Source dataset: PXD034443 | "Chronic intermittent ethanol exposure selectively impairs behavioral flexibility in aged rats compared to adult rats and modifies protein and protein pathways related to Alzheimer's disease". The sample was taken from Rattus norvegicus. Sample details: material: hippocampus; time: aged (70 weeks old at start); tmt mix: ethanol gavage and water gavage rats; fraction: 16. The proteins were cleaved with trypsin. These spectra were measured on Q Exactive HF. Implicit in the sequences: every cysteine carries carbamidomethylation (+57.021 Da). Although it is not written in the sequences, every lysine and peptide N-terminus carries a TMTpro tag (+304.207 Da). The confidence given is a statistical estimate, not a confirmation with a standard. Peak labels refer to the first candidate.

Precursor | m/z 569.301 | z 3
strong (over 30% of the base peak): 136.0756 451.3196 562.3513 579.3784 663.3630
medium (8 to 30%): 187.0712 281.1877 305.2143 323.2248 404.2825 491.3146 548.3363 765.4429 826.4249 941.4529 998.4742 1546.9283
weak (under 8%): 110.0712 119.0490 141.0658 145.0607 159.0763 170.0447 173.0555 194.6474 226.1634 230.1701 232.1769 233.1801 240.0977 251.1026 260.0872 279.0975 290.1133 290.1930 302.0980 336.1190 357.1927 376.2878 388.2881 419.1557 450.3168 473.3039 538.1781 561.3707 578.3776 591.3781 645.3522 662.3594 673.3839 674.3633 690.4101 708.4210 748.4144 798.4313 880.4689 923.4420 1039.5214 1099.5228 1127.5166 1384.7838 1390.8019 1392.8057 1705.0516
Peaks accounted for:
y1 +K: 451.32
y1++: 226.16
y2 +Q: 579.38
y2++: 290.19
y3 +E: 708.42
y4 +G: 765.44
y5 +N[Deamidated]: 880.47
b1 +V: 404.28
b2 +S: 491.31
b3 +G: 548.34
b4 +D: 663.36
b5 +Y: 826.42
b6 +N[Deamidated]: 941.45
b7 +G: 998.47
b8 +E: 1127.52
y2-H2O: 561.37
y2-NH3: 562.35
y3-H2O: 690.41
y4-NH3: 748.41
b2-H2O: 473.30
b4-H2O: 645.35
b6-H2O: 923.44
a1: 376.29
a5: 798.43
a8: 1099.52
int. SG: 145.06
int. GE-CO: 159.08
int. GD: 173.06
int. GE: 187.07
int. DY-CO: 251.10
int. SGD: 260.09
int. DY: 279.10
int. N[Deamidated]GE: 302.10
int. GDY: 336.12
imm Y: 136.08
whole tag: 305.21
Peptide: VSGDYN[Deamidated]GEQK
How sure: secure, 99%
Molecular formula: C61[13C]14H118N14[15N]4O26
Theoretical neutral mass: 1704.8816 Da
Explained intensity: 80%
Bonds covered: 9 of 9
From protein: Inactive phospholipase C-like protein 1 (Plcl1, Q62688)
Location: 569-578
Protein's organism: Rattus norvegicus
Order taken from the database: none